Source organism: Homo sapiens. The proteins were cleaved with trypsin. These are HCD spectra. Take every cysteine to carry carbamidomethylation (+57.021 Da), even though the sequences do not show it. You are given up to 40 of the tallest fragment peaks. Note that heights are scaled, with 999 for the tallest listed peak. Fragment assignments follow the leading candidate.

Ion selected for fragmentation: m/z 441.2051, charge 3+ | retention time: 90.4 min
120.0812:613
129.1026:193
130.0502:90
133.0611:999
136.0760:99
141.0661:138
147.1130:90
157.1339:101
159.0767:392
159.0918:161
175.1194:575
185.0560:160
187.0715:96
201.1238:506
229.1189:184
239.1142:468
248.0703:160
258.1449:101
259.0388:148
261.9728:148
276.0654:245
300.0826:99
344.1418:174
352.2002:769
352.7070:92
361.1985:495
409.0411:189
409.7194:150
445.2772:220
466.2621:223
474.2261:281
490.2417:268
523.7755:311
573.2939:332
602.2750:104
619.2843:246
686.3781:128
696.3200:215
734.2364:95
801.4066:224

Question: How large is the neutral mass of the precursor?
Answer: First m/z − 1.00728, then × 3: 1320.593 Da.

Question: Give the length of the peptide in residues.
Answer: 10 residues.

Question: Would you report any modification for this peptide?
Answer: Modifications to report: none.

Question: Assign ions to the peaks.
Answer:
mz,ion
175.1194,y1
409.7194,y6²⁺
466.2621,y7²⁺
523.7755,y8²⁺
276.0654,b2
474.2261,y3-NH3
573.2939,y4-NH3
686.3781,y5-NH3
801.4066,y6-NH3
248.0703,a2

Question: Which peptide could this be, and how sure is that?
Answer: DCDLDIVCRR
Reliability: 99%
Other possibilities: none